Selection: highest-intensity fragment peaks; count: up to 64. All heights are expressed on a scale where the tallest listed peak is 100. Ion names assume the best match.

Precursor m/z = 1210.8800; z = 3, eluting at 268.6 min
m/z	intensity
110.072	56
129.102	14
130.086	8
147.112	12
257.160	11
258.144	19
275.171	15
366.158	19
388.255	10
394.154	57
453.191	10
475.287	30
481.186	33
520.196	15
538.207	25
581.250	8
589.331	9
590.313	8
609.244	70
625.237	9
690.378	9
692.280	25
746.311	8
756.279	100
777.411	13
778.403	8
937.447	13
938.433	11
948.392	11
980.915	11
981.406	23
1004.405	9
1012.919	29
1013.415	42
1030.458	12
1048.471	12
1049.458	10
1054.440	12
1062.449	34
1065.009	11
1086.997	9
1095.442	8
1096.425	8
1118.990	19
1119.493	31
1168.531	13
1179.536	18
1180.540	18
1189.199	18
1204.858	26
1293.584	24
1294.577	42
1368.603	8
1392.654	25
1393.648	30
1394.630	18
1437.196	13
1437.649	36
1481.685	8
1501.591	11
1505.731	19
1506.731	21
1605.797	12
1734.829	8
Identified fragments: y1 (147.112); y2 (275.171); y3 (388.255); y4 (475.287); y5 (589.331); y6 (690.378); y7 (777.411); y8 (937.447); y10 (1179.536); y11 (1294.577); y12 (1393.648); y13 (1506.731); y14 (1605.797); y15 (1734.829); y19++ (1065.009); y25++ (1437.649); b18++ (1013.415); b20++ (1119.493); y1-H2O (129.102); y1-NH3 (130.086); y2-H2O (257.160); y2-NH3 (258.144); y9-NH3 (1048.471); b18-H2O++ (1004.405); b19-NH3++ (1054.440); parent-H2O+++ (1204.858); int. PQNYQD (746.311); imm(H) (110.072); y10 isotope (1180.540)
Assignment: C[Carbamidomethyl]IHSGAMPQNYQDSLGHEVIVN[Deamidated]NQC[Carbamidomethyl]STNSLQK (confidence 0.75); or C[Carbamidomethyl]IHSGAMPQNYQDSLGHEVIVNN[Deamidated]QC[Carbamidomethyl]STNSLQK (confidence 0.10); or C[Carbamidomethyl]IHSGAMPQNYQDSLGHEVIVNNQ[Deamidated]C[Carbamidomethyl]STNSLQK (confidence 0.10)
The fragments leave the site open.
Protein match: A-kinase anchor protein 4 (AKAP4, Q5JQC9)
Location: 741-772
Observed mass: 3629.618 Da

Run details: The sample material stems from Homo sapiens. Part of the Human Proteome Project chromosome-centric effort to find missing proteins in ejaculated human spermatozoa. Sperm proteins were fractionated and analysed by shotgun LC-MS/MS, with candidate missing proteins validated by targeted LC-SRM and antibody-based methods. Sample details: material: ejaculated spermatozoa. The proteins underwent trypsin digestion. Fragmentation method: HCD.